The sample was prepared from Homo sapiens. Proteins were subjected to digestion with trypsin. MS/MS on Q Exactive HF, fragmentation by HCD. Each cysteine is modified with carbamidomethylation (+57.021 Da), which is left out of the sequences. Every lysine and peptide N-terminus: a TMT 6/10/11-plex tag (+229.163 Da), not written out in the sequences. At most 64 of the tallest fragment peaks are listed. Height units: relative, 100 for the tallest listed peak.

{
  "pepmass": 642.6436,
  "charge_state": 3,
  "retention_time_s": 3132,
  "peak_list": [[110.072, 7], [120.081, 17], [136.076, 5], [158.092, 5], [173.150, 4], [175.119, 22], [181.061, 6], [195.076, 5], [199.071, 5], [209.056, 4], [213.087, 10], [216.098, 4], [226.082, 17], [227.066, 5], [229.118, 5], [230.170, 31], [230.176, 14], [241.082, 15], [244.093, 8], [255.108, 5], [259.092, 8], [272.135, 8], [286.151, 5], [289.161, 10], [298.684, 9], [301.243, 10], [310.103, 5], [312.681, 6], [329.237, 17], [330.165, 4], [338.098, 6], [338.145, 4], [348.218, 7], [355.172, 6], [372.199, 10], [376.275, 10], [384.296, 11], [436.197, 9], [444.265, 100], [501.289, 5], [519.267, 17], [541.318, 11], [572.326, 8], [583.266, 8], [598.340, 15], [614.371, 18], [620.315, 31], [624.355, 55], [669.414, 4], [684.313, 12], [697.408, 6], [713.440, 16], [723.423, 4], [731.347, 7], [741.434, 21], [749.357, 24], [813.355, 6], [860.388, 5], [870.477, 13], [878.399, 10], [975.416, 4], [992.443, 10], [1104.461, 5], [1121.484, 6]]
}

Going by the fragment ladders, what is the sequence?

Precursor (3+) at m/z 642.6436: neutral mass 1924.909 Da.

y series (read from the C-terminus; start 19.018, water plus a proton):
y1 175.119: +156.101 = R
y2 289.161: +114.042 = N
y3 436.197: +147.036 = M(+15.99)
y4 583.266: +147.069 = F
y5 684.313: +101.047 = T
y6 813.355: +129.042 = E
Delta (MH+ - last y): 1112.56 = a stretch of undetermined residues

From a start of one proton (1.007), the b ions read from the N-terminal end:
b1 329.237: +328.230 = V with the terminal +229.16
b2 444.265: +115.028 = D
b3 541.318: +97.053 = P
b5 741.434: +200.116 = tentatively L/I + S, or T + V, order unknown
b6 870.477: +129.043 = E

From b 870.477, y 813.355 and the neutral mass: 243.09 = tentatively D + Q, or E + N, or G + W, order unknown

Sequence with mass gaps: VDP(200.116 Da)E(243.09 Da)ETFM(+15.99)NR.

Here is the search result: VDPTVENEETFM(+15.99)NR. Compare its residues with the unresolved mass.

200.116 = TV (calculated 200.116)
243.09 = NE (calculated 243.086)
Calculated mass 1924.904 Da; observed 1924.909 Da.

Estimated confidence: firm
Peak labels: 175.12 [y1+]; 289.16 [y2+]; 436.20 [y3+]; 583.27 [y4+]; 684.31 [y5+]; 813.36 [y6+]; 329.24 [b1+]; 444.27 [b2+]; 541.32 [b3+]; 741.43 [b5+]; 870.48 [b6+]; 158.09 [y1-NH3+]; 272.14 [y2-NH3+]; 372.20 [y3-CH4SO+]; 519.27 [y4-CH4SO+]; 620.32 [y5-CH4SO+]; 749.36 [y6-CH4SO+]; 878.40 [y7-CH4SO+]; 992.44 [y8-CH4SO+]; 1121.48 [y9-CH4SO+]; 624.36 [b4-H2O+]; 723.42 [b5-H2O+]; 301.24 [a1+]; 713.44 [a5+]; 213.09 [internal DP]; 216.10 [internal EN-CO]; 226.08 [internal EN-H2O]; 229.12 [internal VE]; 241.08 [internal EE-H2O]; 244.09 [internal EN]; 259.09 [internal EE]; 330.17 [internal TVE]; 120.08 [imm(F)]; 230.17 [cleaved tag]